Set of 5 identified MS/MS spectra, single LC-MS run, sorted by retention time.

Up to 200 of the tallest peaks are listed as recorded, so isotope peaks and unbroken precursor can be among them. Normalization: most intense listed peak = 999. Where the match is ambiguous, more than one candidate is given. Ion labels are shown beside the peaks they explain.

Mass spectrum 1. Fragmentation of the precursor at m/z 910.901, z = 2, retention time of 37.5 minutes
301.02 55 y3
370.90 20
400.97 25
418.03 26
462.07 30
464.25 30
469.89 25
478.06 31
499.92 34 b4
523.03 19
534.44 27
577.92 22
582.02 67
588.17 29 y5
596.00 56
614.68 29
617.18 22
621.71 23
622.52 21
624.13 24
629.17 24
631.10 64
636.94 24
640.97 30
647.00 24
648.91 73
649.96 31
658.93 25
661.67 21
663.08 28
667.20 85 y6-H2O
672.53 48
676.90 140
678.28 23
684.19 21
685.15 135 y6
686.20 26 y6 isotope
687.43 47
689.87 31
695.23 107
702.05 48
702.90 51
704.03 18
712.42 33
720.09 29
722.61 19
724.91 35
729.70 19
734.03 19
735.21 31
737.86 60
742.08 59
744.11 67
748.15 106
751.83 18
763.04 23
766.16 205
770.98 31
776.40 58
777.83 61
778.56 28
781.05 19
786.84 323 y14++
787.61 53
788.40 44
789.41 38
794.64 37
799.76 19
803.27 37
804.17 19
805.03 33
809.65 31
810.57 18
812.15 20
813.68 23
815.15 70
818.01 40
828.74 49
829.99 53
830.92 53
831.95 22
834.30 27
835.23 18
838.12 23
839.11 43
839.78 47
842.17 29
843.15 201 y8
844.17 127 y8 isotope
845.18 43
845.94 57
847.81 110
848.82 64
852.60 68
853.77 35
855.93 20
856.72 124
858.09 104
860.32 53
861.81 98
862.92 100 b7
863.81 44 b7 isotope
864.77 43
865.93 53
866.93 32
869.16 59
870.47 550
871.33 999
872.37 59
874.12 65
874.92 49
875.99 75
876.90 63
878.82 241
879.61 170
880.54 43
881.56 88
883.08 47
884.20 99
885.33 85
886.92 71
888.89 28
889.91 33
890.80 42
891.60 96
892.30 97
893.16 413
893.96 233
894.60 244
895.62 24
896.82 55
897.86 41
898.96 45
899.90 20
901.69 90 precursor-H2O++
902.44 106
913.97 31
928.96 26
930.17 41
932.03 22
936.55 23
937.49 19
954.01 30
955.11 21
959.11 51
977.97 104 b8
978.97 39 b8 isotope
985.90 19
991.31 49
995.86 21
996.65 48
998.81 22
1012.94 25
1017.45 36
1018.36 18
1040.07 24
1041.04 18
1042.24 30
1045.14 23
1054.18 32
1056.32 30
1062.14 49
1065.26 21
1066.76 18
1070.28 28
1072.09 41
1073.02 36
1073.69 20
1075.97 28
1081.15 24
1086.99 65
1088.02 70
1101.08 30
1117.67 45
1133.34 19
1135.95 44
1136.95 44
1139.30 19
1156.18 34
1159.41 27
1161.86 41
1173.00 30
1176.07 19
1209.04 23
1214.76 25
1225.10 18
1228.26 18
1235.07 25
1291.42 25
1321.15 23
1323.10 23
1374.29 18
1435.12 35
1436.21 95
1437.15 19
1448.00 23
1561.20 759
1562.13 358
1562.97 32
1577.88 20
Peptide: M(ox)THNSFEDGTPTWGPK [90%]
Matched intensity: 11%

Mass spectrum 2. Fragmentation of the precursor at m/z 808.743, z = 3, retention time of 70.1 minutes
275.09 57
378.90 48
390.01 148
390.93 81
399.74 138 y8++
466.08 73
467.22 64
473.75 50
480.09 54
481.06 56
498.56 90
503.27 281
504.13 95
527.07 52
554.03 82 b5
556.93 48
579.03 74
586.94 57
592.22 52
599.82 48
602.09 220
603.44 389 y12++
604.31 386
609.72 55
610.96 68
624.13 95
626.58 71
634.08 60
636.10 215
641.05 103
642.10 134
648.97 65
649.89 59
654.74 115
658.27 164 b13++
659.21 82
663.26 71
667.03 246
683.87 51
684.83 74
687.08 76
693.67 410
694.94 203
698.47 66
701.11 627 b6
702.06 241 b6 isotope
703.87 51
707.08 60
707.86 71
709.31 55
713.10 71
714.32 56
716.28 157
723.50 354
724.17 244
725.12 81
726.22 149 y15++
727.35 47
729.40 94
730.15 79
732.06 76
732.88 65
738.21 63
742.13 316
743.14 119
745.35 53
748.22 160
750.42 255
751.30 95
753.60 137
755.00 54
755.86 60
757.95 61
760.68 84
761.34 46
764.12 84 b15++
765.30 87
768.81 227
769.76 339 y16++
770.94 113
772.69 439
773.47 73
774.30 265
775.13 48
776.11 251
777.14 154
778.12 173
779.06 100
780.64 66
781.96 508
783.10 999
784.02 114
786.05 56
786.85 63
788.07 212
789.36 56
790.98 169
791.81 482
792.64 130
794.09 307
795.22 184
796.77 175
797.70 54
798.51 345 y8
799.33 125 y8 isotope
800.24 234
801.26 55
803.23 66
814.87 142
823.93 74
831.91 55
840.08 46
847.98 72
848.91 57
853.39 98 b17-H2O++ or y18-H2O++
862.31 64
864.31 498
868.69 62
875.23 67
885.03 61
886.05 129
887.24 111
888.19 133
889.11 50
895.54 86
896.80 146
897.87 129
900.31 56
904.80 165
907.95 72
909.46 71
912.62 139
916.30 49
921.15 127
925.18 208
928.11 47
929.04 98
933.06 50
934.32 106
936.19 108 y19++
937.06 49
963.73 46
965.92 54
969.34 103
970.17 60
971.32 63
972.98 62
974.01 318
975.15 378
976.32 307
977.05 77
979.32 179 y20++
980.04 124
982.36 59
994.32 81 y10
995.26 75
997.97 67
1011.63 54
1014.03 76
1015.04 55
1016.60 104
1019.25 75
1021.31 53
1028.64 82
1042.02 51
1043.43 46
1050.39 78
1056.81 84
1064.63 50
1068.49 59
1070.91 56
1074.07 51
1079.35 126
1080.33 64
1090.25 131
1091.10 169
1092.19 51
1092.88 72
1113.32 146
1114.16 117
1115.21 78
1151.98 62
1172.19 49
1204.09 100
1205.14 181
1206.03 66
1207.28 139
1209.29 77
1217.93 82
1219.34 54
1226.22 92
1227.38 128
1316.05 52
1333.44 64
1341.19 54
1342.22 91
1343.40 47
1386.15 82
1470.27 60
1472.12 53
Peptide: GYM(ox)VSFGQSSGTPDPVPLSAIAVK [90%]
Matched intensity: 13%

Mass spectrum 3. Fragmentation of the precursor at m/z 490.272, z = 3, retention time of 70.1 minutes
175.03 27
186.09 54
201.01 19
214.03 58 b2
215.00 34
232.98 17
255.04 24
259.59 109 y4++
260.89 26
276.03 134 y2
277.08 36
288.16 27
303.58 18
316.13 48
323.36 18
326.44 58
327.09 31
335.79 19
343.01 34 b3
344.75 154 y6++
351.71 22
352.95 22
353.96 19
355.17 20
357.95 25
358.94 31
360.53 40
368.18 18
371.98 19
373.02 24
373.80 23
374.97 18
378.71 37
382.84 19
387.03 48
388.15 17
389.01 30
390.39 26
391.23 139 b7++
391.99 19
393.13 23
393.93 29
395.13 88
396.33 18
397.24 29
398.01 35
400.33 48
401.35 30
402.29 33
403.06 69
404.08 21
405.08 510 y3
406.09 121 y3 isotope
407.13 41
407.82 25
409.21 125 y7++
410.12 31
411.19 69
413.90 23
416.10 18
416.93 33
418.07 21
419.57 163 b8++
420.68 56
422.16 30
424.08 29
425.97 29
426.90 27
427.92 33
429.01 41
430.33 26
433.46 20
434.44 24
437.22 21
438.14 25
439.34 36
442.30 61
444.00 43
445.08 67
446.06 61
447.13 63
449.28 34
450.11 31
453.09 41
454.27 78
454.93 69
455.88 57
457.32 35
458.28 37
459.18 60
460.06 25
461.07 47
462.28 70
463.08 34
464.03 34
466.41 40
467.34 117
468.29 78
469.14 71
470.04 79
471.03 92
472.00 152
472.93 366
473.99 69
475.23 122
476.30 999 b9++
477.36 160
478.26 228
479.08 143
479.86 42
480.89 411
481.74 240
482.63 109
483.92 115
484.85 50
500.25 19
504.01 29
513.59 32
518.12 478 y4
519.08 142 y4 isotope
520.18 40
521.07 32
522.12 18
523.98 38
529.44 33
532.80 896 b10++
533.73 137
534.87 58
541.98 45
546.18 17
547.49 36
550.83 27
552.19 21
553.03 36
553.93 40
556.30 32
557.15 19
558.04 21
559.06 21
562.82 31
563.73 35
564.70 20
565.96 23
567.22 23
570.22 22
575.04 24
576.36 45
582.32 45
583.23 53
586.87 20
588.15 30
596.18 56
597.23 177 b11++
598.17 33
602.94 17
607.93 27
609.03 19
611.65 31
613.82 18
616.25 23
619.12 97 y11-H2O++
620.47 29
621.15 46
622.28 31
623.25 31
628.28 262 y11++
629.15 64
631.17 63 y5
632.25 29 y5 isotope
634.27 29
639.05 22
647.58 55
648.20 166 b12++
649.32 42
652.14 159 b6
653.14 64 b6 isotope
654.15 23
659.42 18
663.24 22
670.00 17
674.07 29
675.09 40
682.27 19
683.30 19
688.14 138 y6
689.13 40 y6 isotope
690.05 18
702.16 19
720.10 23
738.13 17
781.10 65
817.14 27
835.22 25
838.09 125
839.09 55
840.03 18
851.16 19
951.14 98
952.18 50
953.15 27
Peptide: NVEPLVEGLLETR [99%]
Matched intensity: 39%

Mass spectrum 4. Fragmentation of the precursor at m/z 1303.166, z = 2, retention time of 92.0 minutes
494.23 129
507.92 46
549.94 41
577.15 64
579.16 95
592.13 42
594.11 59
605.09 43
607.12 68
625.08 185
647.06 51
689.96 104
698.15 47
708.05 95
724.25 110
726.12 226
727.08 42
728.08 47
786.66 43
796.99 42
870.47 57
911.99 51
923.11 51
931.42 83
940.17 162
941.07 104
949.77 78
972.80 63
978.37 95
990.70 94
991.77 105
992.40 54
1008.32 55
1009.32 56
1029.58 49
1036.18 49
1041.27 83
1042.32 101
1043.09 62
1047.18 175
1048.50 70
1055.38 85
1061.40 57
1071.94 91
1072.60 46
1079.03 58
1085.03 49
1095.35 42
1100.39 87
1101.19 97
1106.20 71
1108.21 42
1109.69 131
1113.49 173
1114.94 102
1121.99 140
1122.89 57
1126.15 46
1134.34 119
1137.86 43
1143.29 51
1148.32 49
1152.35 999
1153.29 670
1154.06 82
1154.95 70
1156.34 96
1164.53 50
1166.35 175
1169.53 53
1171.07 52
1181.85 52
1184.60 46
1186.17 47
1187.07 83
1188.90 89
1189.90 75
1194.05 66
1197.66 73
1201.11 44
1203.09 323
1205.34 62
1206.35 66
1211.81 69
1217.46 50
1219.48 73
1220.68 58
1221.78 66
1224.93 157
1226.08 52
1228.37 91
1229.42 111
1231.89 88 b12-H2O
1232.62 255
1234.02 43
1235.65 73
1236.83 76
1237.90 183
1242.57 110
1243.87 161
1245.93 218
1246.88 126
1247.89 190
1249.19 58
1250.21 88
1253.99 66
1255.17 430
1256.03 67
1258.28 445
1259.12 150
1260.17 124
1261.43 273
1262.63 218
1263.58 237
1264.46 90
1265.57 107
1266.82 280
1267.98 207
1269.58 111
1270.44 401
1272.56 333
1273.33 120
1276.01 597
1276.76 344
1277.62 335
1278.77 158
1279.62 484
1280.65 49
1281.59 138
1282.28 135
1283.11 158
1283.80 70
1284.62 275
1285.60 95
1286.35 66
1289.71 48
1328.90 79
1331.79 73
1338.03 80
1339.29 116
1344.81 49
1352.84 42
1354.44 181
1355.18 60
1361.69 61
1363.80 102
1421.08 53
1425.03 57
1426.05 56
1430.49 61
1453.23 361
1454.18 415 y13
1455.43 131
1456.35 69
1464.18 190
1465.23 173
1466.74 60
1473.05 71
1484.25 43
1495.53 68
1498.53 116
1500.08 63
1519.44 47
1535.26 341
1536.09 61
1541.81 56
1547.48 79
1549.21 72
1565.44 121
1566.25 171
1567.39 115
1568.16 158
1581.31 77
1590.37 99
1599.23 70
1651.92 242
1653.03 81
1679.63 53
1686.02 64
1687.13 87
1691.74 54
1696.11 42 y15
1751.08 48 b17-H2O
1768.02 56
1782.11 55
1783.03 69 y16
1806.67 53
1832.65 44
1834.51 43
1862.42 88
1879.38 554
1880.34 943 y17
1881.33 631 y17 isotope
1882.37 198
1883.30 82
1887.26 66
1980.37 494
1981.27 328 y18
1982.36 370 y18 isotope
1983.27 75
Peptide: SDVPIITPSELPEADGFIFGFPTR [90%]
Matched intensity: 11%

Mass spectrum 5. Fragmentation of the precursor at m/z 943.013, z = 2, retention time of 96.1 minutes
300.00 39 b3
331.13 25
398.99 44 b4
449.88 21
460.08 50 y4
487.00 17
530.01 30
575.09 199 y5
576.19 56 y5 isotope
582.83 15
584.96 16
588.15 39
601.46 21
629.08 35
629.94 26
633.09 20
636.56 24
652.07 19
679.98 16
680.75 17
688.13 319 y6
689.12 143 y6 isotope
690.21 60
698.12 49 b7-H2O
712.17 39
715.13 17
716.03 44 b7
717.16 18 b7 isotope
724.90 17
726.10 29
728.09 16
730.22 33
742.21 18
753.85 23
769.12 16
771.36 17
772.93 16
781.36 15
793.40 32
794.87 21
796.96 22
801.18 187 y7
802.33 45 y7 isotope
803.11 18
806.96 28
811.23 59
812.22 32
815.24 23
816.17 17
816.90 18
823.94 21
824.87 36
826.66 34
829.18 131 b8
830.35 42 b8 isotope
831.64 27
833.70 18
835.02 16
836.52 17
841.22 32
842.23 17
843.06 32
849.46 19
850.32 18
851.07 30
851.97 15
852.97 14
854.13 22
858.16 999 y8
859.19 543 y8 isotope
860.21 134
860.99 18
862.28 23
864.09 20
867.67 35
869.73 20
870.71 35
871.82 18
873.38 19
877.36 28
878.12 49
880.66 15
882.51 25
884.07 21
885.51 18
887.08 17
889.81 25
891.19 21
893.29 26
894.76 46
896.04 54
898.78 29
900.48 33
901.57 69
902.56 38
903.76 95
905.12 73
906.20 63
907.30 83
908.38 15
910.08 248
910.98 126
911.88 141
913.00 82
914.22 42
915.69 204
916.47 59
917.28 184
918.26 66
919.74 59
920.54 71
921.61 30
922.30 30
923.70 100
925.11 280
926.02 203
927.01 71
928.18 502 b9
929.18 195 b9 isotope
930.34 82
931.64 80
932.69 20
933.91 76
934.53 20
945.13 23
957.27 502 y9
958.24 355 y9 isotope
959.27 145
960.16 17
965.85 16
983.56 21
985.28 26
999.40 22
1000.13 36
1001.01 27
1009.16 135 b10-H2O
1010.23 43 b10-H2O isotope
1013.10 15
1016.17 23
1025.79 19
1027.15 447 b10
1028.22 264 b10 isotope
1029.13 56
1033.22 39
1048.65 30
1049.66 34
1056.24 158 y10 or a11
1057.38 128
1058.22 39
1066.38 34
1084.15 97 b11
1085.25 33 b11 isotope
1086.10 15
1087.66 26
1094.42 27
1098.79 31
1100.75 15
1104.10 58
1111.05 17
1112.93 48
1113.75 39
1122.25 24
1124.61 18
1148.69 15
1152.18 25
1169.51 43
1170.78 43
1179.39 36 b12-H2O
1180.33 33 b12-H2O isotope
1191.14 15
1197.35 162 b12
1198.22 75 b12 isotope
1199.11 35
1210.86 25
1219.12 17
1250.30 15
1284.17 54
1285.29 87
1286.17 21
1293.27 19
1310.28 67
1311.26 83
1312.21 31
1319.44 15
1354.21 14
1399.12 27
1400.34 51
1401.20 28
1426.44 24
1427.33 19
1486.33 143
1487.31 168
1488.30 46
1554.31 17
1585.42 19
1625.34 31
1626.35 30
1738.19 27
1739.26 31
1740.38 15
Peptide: GELVSDDLVVGIIDEALK [99%]
Matched intensity: 46%

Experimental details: Proteins were cut into peptides with trypsin. Fragmented by CID. Expect fragment mass errors of up to 0.5 m/z.